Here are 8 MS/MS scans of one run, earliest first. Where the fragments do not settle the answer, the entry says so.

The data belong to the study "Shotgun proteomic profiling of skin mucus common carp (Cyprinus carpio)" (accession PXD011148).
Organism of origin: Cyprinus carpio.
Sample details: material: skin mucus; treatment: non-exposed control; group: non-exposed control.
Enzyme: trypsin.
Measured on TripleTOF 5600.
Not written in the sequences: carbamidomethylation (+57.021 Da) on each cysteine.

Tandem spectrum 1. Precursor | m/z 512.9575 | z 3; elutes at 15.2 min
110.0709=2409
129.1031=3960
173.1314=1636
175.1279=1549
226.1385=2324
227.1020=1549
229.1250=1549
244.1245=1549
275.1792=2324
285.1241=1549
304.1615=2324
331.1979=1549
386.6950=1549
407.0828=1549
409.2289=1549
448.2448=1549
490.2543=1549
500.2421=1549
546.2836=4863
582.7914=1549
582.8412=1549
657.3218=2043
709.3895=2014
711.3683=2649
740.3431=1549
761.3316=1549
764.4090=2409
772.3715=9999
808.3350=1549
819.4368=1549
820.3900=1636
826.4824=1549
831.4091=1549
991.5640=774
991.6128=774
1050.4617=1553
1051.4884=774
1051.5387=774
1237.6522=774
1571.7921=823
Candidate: no peptide assigned
Neutral mass: 1535.851 Da

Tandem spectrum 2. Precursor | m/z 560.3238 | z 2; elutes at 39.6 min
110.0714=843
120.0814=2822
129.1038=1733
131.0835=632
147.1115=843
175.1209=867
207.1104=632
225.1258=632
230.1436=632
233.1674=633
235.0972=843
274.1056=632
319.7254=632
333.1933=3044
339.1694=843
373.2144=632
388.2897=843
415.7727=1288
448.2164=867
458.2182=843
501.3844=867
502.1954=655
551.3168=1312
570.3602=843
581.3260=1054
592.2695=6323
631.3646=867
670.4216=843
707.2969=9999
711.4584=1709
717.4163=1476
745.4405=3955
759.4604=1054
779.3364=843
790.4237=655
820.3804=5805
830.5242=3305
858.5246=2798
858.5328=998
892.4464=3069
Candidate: no confident match
Neutral mass: 1118.633 Da

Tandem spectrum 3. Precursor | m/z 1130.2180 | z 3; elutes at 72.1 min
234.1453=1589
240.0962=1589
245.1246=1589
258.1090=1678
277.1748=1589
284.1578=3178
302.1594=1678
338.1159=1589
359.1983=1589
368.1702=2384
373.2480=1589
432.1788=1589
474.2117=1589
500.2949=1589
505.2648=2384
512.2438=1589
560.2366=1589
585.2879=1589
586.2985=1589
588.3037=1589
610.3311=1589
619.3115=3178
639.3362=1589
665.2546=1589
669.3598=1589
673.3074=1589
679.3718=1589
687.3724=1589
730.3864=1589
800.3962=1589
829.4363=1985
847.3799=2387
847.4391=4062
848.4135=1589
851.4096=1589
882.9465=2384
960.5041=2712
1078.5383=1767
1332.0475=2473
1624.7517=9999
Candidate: no reliable match
Neutral mass: 3387.632 Da

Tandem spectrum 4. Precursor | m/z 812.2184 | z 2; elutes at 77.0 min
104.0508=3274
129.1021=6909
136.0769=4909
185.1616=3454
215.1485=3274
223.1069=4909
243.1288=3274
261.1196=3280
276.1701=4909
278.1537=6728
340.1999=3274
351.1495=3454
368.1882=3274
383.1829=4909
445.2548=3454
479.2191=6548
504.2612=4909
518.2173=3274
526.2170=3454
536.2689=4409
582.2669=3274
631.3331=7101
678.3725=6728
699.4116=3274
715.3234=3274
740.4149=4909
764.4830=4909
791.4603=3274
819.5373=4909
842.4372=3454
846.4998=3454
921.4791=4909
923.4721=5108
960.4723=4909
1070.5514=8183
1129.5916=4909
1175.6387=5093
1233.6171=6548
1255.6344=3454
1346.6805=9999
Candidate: no confident match
Neutral mass: 1622.422 Da

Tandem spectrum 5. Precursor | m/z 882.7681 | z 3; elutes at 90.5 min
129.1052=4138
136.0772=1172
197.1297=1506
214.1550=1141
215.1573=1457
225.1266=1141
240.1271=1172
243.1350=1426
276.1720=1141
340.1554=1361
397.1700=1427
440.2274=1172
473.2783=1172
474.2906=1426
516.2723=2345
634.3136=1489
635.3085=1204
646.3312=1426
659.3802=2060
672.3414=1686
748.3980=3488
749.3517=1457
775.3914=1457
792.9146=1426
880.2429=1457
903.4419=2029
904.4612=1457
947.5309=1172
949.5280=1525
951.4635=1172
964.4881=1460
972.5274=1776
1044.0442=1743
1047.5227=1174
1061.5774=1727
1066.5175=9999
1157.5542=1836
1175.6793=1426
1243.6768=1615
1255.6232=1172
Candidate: not identified
Neutral mass: 2645.282 Da

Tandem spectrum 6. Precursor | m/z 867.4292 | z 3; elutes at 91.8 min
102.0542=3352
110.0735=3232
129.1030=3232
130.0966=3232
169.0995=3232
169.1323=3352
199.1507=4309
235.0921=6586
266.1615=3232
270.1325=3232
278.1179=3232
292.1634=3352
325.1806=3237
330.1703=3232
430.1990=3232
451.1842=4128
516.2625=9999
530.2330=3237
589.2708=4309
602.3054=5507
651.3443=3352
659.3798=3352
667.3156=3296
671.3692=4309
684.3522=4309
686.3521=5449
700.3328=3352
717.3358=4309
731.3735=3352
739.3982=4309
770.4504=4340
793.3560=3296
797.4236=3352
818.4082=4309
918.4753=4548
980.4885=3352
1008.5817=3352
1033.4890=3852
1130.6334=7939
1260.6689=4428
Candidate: no confident match
Neutral mass: 2599.266 Da

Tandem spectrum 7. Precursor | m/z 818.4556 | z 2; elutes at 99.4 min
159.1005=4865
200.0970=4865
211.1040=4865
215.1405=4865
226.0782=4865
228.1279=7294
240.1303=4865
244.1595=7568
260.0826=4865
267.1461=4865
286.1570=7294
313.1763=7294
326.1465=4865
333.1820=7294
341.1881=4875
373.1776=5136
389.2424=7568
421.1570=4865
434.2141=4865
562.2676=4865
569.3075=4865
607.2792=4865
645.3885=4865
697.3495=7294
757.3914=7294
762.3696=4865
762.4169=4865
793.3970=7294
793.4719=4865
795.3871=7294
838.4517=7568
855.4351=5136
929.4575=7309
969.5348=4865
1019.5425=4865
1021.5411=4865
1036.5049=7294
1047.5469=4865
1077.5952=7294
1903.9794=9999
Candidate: no confident match
Neutral mass: 1634.897 Da

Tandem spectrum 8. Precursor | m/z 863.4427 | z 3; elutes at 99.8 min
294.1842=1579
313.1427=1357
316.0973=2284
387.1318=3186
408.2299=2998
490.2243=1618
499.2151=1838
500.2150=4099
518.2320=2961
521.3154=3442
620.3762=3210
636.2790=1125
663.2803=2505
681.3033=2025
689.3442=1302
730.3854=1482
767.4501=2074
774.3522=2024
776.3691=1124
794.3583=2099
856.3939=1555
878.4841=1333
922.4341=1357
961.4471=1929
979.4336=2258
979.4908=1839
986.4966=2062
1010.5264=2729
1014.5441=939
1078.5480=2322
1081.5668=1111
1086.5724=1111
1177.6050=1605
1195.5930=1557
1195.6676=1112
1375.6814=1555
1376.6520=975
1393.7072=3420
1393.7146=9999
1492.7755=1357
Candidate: no peptide assigned
Neutral mass: 2587.306 Da